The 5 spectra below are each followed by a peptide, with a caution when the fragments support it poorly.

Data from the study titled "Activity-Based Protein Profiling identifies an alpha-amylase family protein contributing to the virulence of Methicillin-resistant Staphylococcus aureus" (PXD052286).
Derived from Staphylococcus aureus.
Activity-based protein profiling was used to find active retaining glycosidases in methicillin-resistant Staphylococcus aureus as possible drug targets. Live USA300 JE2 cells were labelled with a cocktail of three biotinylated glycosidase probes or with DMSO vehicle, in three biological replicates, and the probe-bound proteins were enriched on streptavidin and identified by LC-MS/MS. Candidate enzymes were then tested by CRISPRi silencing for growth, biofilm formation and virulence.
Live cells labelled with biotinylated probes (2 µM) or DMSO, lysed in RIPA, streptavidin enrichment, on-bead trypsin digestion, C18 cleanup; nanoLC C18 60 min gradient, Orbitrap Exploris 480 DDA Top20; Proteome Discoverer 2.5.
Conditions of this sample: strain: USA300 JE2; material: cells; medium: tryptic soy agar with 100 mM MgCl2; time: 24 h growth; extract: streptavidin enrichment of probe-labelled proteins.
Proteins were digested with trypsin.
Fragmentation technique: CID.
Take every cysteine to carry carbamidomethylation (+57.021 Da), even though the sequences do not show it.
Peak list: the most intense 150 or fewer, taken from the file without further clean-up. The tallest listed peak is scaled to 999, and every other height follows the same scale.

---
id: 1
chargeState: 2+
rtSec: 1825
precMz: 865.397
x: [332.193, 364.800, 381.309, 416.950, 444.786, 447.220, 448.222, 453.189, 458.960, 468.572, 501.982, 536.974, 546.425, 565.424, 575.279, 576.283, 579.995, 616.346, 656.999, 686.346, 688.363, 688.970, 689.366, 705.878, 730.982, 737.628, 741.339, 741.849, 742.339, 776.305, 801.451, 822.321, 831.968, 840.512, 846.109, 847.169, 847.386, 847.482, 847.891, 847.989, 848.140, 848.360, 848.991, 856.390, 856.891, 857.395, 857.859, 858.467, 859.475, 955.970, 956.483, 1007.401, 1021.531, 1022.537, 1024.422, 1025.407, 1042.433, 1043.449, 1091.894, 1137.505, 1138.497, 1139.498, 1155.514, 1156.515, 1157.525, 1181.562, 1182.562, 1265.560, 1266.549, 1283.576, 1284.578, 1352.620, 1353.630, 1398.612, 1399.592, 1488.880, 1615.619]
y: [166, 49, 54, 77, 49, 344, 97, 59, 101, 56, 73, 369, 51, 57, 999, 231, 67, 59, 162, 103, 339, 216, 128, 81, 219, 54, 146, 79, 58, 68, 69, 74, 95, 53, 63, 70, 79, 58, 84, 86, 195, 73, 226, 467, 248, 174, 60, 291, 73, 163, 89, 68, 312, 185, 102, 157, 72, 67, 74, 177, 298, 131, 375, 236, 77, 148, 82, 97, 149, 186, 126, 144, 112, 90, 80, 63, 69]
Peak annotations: 332.193 (y4), 447.220 (y5), 448.222 (y5 iso1), 575.279 (y7), 576.283 (y7 iso1), 688.363 (y8), 689.366 (y8 iso1), 741.339 (y15^2), 801.451 (y9), 856.390 (precursor-18^2), 856.891 (precursor-18^2 iso1), 857.395 (precursor-18^2 iso2), 858.467 (y10), 859.475 (y10 iso1), 1021.531 (y11), 1022.537 (y11 iso1), 1024.422 (b9-18), 1025.407 (b9-17), 1042.433 (b9), 1137.505 (b10-18), 1138.497 (b10-17), 1139.498 (b10-17 iso1), 1155.514 (b10), 1156.515 (b10 iso1), 1157.525 (b10 iso2), 1181.562 (y12), 1182.562 (y12 iso1), 1265.560 (b12-18), 1266.549 (b12-17), 1283.576 (b12), 1284.578 (b12 iso1), 1352.620 (y14), 1353.630 (y14 iso1), 1398.612 (b13)
Candidates, best first:
  FTEGNCYGLIGAN(deam)GAGK - 0.99
Bond coverage: 10 of 16

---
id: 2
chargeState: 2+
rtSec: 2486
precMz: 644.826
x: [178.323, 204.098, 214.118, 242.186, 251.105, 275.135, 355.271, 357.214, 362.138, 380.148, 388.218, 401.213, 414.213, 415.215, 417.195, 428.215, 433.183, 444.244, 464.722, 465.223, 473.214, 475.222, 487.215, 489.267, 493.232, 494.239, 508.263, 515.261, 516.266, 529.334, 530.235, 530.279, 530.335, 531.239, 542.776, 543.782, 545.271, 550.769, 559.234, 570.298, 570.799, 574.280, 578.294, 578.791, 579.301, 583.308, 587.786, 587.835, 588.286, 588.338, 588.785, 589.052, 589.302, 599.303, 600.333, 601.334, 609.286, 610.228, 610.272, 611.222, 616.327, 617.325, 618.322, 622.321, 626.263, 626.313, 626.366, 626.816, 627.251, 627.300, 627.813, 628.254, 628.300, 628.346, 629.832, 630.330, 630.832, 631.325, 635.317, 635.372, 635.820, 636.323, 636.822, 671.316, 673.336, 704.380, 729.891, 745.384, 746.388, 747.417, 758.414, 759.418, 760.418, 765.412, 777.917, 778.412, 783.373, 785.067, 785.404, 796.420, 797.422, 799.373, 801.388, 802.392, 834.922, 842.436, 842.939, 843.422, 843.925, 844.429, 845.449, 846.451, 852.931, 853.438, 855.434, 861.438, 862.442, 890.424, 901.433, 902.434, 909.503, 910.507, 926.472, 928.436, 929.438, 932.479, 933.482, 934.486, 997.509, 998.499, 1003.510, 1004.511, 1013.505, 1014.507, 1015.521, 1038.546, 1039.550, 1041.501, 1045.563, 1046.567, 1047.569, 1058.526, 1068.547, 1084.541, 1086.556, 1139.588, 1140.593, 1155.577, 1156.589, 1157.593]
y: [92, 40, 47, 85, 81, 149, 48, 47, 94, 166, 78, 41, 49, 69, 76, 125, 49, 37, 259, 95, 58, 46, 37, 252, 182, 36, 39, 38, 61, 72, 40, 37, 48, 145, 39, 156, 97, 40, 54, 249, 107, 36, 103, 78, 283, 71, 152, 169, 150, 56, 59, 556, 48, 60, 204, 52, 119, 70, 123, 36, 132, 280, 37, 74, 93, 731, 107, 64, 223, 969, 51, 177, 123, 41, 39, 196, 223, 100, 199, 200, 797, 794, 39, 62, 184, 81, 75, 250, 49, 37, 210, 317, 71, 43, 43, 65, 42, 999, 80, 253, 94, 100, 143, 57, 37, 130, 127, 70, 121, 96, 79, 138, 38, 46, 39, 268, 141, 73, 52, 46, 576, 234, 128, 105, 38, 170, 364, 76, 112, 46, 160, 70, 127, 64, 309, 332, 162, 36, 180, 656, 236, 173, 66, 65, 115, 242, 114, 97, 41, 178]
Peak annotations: 251.105 (y2), 362.138 (y3-18), 380.148 (y3), 428.215 (b5), 475.222 (y4-18), 493.232 (y4), 494.239 (y4 iso1), 635.820 (precursor-18^2), 636.323 (precursor-18^2 iso1), 636.822 (precursor-18^2 iso2), 778.412 (b9-18), 796.420 (b9), 797.422 (b9 iso1), 843.422 (y8-18), 861.438 (y8), 862.442 (y8 iso1), 909.503 (b10), 910.507 (b10 iso1), 1038.546 (b11), 1039.550 (b11 iso1), 1139.588 (b12), 1140.593 (b12 iso1)
Candidates, best first:
  AVAGEGPTLIETM - 0.80

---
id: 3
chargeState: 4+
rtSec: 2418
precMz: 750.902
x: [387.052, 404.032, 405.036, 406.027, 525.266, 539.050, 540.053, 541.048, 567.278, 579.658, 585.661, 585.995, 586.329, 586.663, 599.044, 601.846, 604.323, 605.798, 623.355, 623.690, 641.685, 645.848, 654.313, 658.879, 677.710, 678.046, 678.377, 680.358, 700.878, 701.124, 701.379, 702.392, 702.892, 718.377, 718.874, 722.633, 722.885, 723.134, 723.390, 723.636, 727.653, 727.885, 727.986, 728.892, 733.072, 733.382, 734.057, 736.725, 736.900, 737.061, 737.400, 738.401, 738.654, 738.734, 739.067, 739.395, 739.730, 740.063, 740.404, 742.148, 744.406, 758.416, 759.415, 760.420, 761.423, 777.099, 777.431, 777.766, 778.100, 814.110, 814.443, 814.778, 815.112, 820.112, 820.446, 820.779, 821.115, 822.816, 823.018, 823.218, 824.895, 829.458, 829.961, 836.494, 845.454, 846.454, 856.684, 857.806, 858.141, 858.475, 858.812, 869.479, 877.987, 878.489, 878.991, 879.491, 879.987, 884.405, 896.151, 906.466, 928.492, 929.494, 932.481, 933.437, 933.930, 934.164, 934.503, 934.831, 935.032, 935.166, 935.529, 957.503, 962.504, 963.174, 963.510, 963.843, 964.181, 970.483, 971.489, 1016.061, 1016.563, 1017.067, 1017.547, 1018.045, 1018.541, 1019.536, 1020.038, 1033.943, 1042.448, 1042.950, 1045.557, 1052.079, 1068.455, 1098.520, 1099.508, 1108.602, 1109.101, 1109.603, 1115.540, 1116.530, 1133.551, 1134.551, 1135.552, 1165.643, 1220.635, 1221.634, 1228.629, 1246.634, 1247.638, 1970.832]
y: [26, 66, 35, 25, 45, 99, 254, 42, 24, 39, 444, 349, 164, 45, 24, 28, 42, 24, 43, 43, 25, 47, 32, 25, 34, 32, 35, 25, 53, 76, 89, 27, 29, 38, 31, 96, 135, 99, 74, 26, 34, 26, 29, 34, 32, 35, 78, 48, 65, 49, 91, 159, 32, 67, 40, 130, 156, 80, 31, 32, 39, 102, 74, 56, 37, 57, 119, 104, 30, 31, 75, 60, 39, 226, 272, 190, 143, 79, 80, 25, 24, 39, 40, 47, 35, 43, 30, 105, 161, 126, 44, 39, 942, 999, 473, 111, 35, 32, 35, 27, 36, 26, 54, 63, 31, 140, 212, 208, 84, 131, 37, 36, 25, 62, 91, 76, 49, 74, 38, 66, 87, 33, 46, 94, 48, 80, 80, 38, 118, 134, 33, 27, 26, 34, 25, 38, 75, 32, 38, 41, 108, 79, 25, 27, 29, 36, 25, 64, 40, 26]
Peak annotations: 525.266 (b5-18), 585.661 (y16^3), 585.995 (y16^3 iso1), 586.329 (y16^3 iso2), 586.663 (y16^3 iso3), 623.355 (y17^3), 623.690 (y17^3 iso1), 654.313 (b6-18), 677.710 (y18^3), 678.046 (y18^3 iso1), 678.377 (y18^3 iso2), 700.878 (y25^4), 701.124 (y25^4 iso1), 701.379 (y25^4 iso2), 722.633 (y26^4), 722.885 (y26^4 iso1), 723.134 (y26^4 iso2), 723.390 (y26^4 iso3), 744.406 (y13^2), 777.099 (y21^3), 777.431 (y21^3 iso1), 777.766 (y21^3 iso2), 778.100 (y21^3 iso3), 820.112 (y22^3), 820.446 (y22^3 iso1), 820.779 (y22^3 iso2), 821.115 (y22^3 iso3), 829.458 (y15^2), 829.961 (y15^2 iso1), 857.806 (y23^3), 858.141 (y23^3 iso1), 858.475 (y23^3 iso2), 858.812 (y23^3 iso3), 869.479 (y16-17^2), 877.987 (y16^2), 878.489 (y16^2 iso1), 878.991 (y16^2 iso2), 879.491 (y16^2 iso3), 896.151 (y24^3), 934.164 (y25^3), 934.503 (y25^3 iso1), 934.831 (y25^3 iso2), 935.166 (y25^3 iso3), 963.174 (y26^3), 963.510 (y26^3 iso1), 963.843 (y26^3 iso2), 964.181 (y26^3 iso3), 970.483 (b9), 971.489 (b9 iso1), 1016.061 (y18^2), 1016.563 (y18^2 iso1), 1017.067 (y18^2 iso2), 1108.602 (y20^2), 1109.101 (y20^2 iso1), 1109.603 (y20^2 iso2), 1115.540 (b10-18), 1116.530 (b10-17), 1133.551 (b10), 1134.551 (b10 iso1), 1135.552 (b10 iso2), 1228.629 (b11-18), 1246.634 (b11), 1247.638 (b11 iso1)
Candidates, best first:
  LSNN(deam)IEINAYIPGIGHNLQEHSVVLVR - 0.40
  LSN(deam)NIEINAYIPGIGHNLQEHSVVLVR - 0.25
  LSNNIEIN(deam)AYIPGIGHNLQEHSVVLVR - 0.20
The site of the modification is ambiguous.

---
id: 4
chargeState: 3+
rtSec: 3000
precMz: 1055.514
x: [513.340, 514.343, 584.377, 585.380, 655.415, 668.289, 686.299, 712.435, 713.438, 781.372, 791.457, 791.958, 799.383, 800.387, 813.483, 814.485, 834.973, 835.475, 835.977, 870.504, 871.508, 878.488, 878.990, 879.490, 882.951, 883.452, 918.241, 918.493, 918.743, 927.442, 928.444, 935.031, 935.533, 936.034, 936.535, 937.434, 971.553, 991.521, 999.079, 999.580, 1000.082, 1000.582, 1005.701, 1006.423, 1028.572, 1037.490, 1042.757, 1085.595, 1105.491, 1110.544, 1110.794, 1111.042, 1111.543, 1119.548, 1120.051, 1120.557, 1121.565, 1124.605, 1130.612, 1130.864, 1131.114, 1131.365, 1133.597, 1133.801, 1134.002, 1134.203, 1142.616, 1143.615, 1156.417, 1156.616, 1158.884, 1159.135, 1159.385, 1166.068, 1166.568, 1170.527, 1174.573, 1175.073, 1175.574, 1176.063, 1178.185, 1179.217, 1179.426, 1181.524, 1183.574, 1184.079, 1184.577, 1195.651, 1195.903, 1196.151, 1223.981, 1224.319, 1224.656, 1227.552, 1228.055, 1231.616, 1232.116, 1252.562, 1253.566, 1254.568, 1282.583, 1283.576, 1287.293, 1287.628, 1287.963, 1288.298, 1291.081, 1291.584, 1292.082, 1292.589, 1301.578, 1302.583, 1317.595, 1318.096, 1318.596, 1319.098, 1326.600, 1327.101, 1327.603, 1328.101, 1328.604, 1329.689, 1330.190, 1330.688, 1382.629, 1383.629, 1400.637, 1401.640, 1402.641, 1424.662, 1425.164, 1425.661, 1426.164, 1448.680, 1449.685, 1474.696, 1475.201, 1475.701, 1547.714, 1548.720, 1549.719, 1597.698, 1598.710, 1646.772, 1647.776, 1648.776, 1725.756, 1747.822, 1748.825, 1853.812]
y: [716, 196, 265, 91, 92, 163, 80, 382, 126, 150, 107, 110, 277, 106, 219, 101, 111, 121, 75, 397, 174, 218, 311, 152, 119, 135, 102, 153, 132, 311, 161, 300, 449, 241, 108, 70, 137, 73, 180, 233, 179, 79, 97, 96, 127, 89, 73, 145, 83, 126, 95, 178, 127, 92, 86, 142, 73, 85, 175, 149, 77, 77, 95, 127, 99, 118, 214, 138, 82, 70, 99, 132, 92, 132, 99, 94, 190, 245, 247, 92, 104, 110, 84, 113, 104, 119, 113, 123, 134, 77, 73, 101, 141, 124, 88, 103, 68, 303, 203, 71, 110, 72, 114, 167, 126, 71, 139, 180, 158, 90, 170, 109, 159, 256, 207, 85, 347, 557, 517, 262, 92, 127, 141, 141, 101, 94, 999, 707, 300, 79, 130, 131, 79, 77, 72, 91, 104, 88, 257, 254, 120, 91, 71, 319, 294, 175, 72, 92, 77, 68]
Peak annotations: 513.340 (y5), 514.343 (y5 iso1), 584.377 (y6), 585.380 (y6 iso1), 655.415 (y7), 668.289 (b6-18), 686.299 (b6), 712.435 (y8), 713.438 (y8 iso1), 781.372 (b7-18), 799.383 (b7), 800.387 (b7 iso1), 813.483 (y9), 814.485 (y9 iso1), 870.504 (y10), 871.508 (y10 iso1), 882.951 (y20^2), 883.452 (y20^2 iso1), 927.442 (b8), 928.444 (b8 iso1), 971.553 (y11), 1028.572 (y12), 1037.490 (b10-18), 1085.595 (y13), 1110.544 (y25-18^2), 1111.042 (y25-18^2 iso1), 1111.543 (y25-18^2 iso2), 1119.548 (y25^2), 1120.051 (y25^2 iso1), 1120.557 (y25^2 iso2), 1124.605 (y14-18), 1142.616 (y14), 1143.615 (y14 iso1), 1170.527 (b11), 1174.573 (y26-18^2), 1175.073 (y26-18^2 iso1), 1175.574 (y26-18^2 iso2), 1183.574 (y26^2), 1184.079 (y26^2 iso1), 1184.577 (y26^2 iso2), 1231.616 (y27-17^2), 1232.116 (y27-17^2 iso1), 1301.578 (b12), 1302.583 (b12 iso1), 1382.629 (b13-18), 1383.629 (b13-18 iso1), 1400.637 (b13), 1401.640 (b13 iso1), 1402.641 (b13 iso2), 1547.714 (b14), 1548.720 (b14 iso1), 1549.719 (b14 iso2), 1646.772 (b15), 1647.776 (b15 iso1), 1648.776 (b15 iso2), 1747.822 (b16), 1748.825 (b16 iso1)
Candidates, best first:
  EQIEDAIQGADMVFVTAGM(ox)GGGTGTGAAPVVAK - 0.60
  EQIEDAIQGADMVFVTSGMGGGTGTGAAPVVAK - 0.30
More than one peptide fits the precursor and some of the fragments.

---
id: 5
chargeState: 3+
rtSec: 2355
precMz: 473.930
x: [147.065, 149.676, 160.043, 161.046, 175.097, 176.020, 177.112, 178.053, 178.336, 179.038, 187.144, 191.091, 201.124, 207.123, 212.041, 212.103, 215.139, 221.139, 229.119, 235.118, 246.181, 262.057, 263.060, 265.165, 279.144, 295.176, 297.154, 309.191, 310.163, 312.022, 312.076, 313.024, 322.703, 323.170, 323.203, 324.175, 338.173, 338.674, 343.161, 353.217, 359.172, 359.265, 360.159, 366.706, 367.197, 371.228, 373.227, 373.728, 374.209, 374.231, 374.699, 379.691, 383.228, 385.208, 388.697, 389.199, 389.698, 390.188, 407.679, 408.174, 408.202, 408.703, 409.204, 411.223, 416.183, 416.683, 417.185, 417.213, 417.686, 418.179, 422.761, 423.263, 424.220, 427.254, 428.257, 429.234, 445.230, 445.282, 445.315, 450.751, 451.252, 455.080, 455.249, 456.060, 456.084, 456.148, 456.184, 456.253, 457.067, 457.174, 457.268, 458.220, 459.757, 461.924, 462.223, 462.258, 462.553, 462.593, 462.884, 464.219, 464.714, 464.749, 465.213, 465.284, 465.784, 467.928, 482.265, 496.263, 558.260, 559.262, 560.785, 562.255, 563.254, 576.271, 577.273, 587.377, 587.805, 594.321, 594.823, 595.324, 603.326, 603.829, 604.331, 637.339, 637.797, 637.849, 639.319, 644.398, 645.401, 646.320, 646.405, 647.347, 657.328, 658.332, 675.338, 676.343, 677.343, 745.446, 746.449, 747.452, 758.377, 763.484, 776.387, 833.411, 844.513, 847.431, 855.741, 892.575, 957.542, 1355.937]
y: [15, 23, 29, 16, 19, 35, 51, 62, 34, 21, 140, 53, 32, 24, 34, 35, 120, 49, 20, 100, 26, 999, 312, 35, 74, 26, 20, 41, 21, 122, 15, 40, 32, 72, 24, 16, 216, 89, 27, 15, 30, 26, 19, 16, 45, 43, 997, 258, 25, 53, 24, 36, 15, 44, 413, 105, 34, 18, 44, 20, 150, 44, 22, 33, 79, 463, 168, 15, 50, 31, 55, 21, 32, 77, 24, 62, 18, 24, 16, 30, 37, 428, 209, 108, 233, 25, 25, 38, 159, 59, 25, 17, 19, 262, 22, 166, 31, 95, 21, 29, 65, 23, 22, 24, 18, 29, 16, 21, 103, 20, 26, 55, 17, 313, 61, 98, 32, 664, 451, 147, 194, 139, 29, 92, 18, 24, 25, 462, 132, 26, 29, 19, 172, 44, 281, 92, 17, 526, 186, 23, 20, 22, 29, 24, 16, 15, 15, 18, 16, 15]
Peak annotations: 187.144 (a2), 201.124 (int. VT), 215.139 (b2), 229.119 (int. ID), 246.181 (y2), 322.703 (y6^2), 323.203 (y6^2 iso1), 359.265 (y3), 360.159 (int. EMV), 371.228 (int. VTGI), 373.227 (y7^2), 373.728 (y7^2 iso1), 374.231 (y7^2 iso2), 422.761 (y8^2), 423.263 (y8^2 iso1), 445.230 (b4), 457.268 (y4-17), 467.928 (precursor-18^3), 558.260 (b5-18), 559.262 (b5-18 iso1), 576.271 (b5), 577.273 (b5 iso1), 587.377 (y5), 594.321 (y11-18^2), 594.823 (y11-18^2 iso1), 595.324 (y11-18^2 iso2), 603.326 (y11^2), 603.829 (y11^2 iso1), 604.331 (y11^2 iso2), 644.398 (y6), 645.401 (y6 iso1), 646.405 (y6 iso2), 647.347 (a6), 657.328 (b6-18), 658.332 (b6-18 iso1), 675.338 (b6), 676.343 (b6 iso1), 677.343 (b6 iso2), 745.446 (y7), 746.449 (y7 iso1), 747.452 (y7 iso2), 758.377 (b7-18), 776.387 (b7), 833.411 (b8), 844.513 (y8), 957.542 (y9-18)
Candidates, best first:
  TITEMVTGIDIVK - 0.99
Bond coverage: 8 of 12